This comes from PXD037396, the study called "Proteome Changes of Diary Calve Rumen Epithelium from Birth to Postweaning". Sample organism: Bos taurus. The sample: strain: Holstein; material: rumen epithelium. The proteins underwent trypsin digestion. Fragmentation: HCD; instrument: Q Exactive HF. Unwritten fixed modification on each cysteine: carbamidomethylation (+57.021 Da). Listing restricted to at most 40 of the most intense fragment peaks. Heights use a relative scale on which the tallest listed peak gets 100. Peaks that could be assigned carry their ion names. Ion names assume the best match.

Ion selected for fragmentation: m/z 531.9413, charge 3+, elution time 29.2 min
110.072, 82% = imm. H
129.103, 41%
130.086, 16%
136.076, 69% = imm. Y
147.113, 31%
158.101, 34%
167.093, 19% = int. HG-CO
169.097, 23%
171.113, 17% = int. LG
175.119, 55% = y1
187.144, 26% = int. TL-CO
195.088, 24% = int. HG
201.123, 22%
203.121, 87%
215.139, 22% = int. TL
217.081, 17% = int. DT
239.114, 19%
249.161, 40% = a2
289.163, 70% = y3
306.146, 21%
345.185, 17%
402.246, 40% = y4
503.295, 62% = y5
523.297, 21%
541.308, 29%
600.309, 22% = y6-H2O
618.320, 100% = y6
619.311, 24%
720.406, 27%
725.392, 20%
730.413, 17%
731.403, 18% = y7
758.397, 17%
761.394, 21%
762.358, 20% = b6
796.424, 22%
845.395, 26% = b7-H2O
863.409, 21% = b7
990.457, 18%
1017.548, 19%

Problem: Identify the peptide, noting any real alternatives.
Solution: YLYHGQTLDTLGGR
How sure: 99%